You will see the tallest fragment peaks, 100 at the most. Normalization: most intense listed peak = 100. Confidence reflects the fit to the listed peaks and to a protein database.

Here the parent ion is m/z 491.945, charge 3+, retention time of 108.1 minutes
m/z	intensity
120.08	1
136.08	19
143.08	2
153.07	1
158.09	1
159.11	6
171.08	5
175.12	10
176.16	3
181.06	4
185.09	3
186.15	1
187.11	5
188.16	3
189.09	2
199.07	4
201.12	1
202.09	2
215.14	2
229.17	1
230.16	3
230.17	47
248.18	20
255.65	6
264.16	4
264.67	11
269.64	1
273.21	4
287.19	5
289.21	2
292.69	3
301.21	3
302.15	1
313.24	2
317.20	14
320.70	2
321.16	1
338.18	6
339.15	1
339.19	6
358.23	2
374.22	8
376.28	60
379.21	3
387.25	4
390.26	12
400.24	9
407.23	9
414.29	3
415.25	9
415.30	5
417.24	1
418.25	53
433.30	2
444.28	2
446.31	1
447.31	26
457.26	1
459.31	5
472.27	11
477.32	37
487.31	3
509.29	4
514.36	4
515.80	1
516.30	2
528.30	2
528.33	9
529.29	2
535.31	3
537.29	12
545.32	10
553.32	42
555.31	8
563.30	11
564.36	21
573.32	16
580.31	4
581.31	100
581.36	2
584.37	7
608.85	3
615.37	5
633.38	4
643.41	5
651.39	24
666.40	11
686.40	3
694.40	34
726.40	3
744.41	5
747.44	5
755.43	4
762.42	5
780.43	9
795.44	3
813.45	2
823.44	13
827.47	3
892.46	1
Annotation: y1 +K(tmt) (376.28); y2 +T (477.32); y3 +S (564.36); y4 +S (651.39); y5 +E (780.43); b1 +(tmt)-S (317.20); b2 +T (418.25); b3 +Y (581.31); b4 +I (694.40); b5 +E (823.44); y2-H2O (459.31); y2-H2O(2+) (230.16); y4-H2O (633.38); y5-H2O (762.42); b2-H2O (400.24); b3-H2O (563.30); b6-H2O (892.46); a1 (289.21); a2 (390.26); a3 (553.32); a4 (666.40); a5 (795.44); int ST-H2O (171.08); int ST (189.09); Imm-Y (136.08); whole tag (230.17)
Top candidate: (tmt)-STYIESSTK(tmt), 0.99
Modified residues: a TMT 6/10/11-plex tag on the N-terminus and a TMT 6/10/11-plex tag on K9 | Theoretical neutral mass: 1472.8128 Da | Matched intensity: 62% | Cleavages seen: 8 of 8 | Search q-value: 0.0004 | Protein match: Putative lipid scramblase CLPTM1 (CLPTM1, O96005) | Position in protein: 461-469 | Species: Homo sapiens | Stretches of unproven order: none

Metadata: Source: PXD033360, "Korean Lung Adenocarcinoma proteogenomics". In terms of species, the sample is from Homo sapiens. Sample details: material: lung tissue; clinical group: never-smoker lung adenocarcinoma without EGFR or ALK alteration; extract: tryptic peptides, high-pH reversed-phase fraction, global proteome; fraction: 16. Cleaved with trypsin. Instrument: Q Exactive; fragmentation: HCD.